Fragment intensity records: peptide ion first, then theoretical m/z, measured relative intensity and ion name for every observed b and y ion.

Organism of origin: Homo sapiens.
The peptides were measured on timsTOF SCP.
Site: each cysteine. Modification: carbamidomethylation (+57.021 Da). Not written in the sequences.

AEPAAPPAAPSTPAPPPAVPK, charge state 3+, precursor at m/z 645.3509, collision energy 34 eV
244.166 | 72% y2
353.218 | 68% y7²⁺
414.271 | 34% y4
437.263 | 44% y9²⁺
440.214 | 51% b5
511.324 | 55% y5
608.377 | 54% y6
705.429 | 100% y7
747.919 | 36% y16²⁺
776.394 | 51% b9
873.519 | 26% y9
974.567 | 25% y10
1061.526 | 44% b12
1158.652 | 55% y12

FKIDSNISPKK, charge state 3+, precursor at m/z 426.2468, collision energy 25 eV
275.208 | 51% y2
276.171 | 40% b2
353.182 | 100% b6²⁺
372.261 | 64% y3
389.255 | 42% b3
444.743 | 61% y8²⁺
459.293 | 76% y4
501.285 | 46% y9²⁺
504.282 | 46% b4
565.332 | 43% y10²⁺
565.814 | 59% b10²⁺
572.377 | 66% y5
591.314 | 15% b5
686.420 | 31% y6
705.357 | 48% b6
773.452 | 29% y7
888.479 | 59% y8

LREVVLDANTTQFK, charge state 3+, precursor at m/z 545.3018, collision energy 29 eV
399.235 | 63% b3
498.303 | 28% b4
523.287 | 61% y4
597.372 | 43% b5
624.335 | 80% y5
738.378 | 100% y6
809.415 | 40% y7
825.483 | 67% b7
896.520 | 40% b8
924.442 | 55% y8

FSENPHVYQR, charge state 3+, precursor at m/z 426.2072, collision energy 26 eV
351.688 | 41% y5²⁺
400.214 | 100% y6²⁺
457.236 | 64% y7²⁺
466.241 | 60% y3
521.757 | 44% y8²⁺
565.273 | 46% y9²⁺
565.309 | 93% y4
575.246 | 43% b5
702.368 | 36% y5
799.421 | 23% y6
913.464 | 12% y7
1042.506 | 52% y8

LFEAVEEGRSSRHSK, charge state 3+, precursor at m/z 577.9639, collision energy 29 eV
261.160 | 53% b2
390.202 | 41% b3
586.792 | 65% y10²⁺
603.293 | 40% b11²⁺
614.337 | 48% y5
636.326 | 32% y11²⁺
671.845 | 48% y12²⁺
689.350 | 100% b6
736.366 | 31% y13²⁺
809.900 | 29% y14²⁺

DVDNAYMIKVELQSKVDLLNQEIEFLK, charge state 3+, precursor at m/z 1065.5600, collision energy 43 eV
330.130 | 55% b3
407.265 | 66% y3
444.173 | 60% b4
515.210 | 44% b5
536.308 | 80% y4
649.392 | 43% y5
678.273 | 55% b6
867.940 | 65% b15²⁺
917.474 | 100% b16²⁺
922.398 | 60% b8
1020.536 | 31% y8
1023.560 | 42% y17²⁺
1031.530 | 78% b18²⁺

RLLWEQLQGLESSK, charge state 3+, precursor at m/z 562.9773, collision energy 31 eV
349.703 | 42% b5²⁺
450.219 | 80% y4
563.304 | 89% y5
569.356 | 88% b4
620.325 | 68% y6
698.398 | 100% b5
748.384 | 32% y7

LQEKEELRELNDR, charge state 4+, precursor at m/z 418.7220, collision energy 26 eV
290.146 | 80% y2
401.712 | 92% y6²⁺
404.189 | 81% y3
458.254 | 76% y7²⁺
517.273 | 70% y4
522.775 | 79% y8²⁺
578.304 | 66% b9²⁺
587.297 | 75% y9²⁺
651.344 | 100% y10²⁺
715.865 | 68% y11²⁺
749.381 | 28% b12²⁺

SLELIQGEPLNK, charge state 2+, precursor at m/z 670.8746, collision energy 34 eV
330.166 | 52% b3
443.250 | 50% b4
471.293 | 100% y4
556.334 | 34% b5
657.357 | 50% y6
785.415 | 44% y7
898.499 | 28% y8

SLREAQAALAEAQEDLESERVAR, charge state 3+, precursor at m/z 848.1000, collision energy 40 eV
359.204 | 17% y6²⁺
480.267 | 95% y8²⁺
537.781 | 83% y9²⁺
606.323 | 100% b12²⁺
701.850 | 73% y12²⁺
717.400 | 46% y6
827.437 | 13% b8
893.950 | 48% y16²⁺
929.469 | 89% y17²⁺
993.498 | 56% y18²⁺

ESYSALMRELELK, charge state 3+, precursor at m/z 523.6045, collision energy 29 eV
217.082 | 48% b2
260.197 | 82% y2
389.239 | 35% y3
502.324 | 5% y4
516.299 | 80% y8²⁺
551.818 | 100% y9²⁺
595.334 | 59% y10²⁺
631.366 | 46% y5
676.866 | 91% y11²⁺
720.382 | 51% y12²⁺
787.467 | 54% y6
1031.592 | 42% y8
1102.629 | 5% y9
1180.567 | 32% b10

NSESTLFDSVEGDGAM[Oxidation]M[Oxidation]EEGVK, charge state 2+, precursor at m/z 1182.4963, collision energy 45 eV
303.203 | 100% y3
519.205 | 98% b5
561.288 | 51% y5
632.289 | 66% b6
981.416 | 95% b9
983.417 | 80% y9
1098.444 | 39% y10
1155.466 | 47% y11
1284.508 | 36% y12
1383.577 | 10% y13
1656.669 | 10% b16

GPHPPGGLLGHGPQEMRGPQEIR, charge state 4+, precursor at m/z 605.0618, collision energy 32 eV
288.203 | 61% y2
292.140 | 81% b3
417.246 | 51% y3
428.243 | 58% y7²⁺
493.764 | 73% y8²⁺
510.772 | 70% b11²⁺
539.283 | 45% b12²⁺
587.809 | 6% b13²⁺
600.289 | 7% b7
642.357 | 5% y5
670.841 | 82% y11²⁺
699.351 | 100% y12²⁺
699.378 | 58% y6
713.373 | 29% b8
767.881 | 68% y13²⁺
796.392 | 59% y14²⁺
826.457 | 12% b9
852.934 | 55% y15²⁺
883.478 | 28% b10
1015.023 | 50% y19²⁺

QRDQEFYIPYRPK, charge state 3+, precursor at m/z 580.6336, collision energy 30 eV
244.166 | 15% y2
264.630 | 2% b4²⁺
285.167 | 4% b2
329.151 | 21% b5²⁺
330.695 | 26% y5²⁺
387.237 | 22% y6²⁺
400.194 | 7% b3
400.267 | 8% y3
402.685 | 5% b6²⁺
484.217 | 8% b7²⁺
528.253 | 6% b4
563.330 | 17% y4
657.295 | 28% b5
660.383 | 100% y5
773.467 | 20% y6
804.363 | 48% b6
936.530 | 15% y7
967.427 | 17% b7
1080.511 | 15% b8